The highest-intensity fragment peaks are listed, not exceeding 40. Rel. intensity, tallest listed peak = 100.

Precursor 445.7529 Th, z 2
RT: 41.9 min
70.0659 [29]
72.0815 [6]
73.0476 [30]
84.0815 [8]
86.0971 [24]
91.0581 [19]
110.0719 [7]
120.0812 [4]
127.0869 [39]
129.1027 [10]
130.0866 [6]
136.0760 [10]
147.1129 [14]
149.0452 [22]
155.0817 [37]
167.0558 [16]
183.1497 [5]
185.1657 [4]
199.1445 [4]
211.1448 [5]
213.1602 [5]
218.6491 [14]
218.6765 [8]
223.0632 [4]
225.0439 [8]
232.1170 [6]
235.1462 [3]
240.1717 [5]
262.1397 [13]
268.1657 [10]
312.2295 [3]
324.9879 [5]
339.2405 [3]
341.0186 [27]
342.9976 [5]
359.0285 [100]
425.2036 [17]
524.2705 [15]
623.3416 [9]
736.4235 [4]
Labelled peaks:
147.1129 y_1+ +K
262.1397 y_2+ +D
425.2036 y_3+ +Y
524.2705 y_4+ +V
623.3416 y_5+ +V
736.4235 y_6+ +L
155.0817 b_2+ +GP
268.1657 b_3+ +L
129.1027 y_1-H2O+
130.0866 y_1-NH3+
127.0869 a_2+
240.1717 a_3+
183.1497 int. PL-CO
185.1657 int. LV-CO
199.1445 int. VV
211.1448 int. PL
213.1602 int. LV
312.2295 int. LVV
70.0659 immonium P
72.0815 immonium V
84.0815 immonium K-NH3
86.0971 immonium L/I
136.0760 immonium Y
Putative peptide: GPLVVYDK
Assignment confidence: 0.99
Close rivals: none close
PTMs: none
Precursor mass error: +0.4 ppm
Intensity explained: 50%
Cleavages seen: 6 of 7
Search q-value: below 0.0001
Observed mass: 889.491 Da
Order not fixed by the main ion series: G1-P2

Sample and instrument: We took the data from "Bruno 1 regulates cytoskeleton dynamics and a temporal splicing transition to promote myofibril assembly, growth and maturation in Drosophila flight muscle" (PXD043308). The sample analysed here came from Drosophila melanogaster. Conditions of this sample: material: flight muscle. The peptides come from proteins digested with trypsin. Spectra were acquired by HCD fragmentation; the instrument was Q Exactive HF.